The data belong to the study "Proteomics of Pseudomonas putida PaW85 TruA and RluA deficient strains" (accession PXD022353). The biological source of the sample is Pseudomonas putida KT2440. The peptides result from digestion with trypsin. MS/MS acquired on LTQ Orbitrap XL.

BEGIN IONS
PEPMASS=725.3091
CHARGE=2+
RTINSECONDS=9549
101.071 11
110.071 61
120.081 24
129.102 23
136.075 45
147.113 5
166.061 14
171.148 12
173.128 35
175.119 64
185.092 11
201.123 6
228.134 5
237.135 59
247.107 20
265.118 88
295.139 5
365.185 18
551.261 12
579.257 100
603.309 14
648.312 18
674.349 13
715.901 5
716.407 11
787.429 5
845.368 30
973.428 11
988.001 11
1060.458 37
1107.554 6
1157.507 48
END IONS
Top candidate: EYPSQYMWSMK
Match probability: 99%
Chemical formula: C66H92N14O19S2
Monoisotopic mass: 1448.6105 Da
Precursor mass error: -4.7 ppm
Matched intensity: 53%
Bonds covered: 7 of 10
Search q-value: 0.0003
Source protein: Lipid A biosynthesis lauroyl acyltransferase (PP_0063, Q88RR6)
Protein positions: 272-282
Organism: Pseudomonas putida
Precursor neutral mass: 1448.604 Da
Fragment ions: 101.071 [immonium Q], 129.102 [y1-H2O], 136.075 [immonium Y], 147.113 [y1], 185.092 [int(PS)], 265.118 [a2], 365.185 [y3], 551.261 [y4], 579.257 [y9++], 845.368 [y6], 973.428 [y7], 1060.458 [y8], 1157.507 [y9]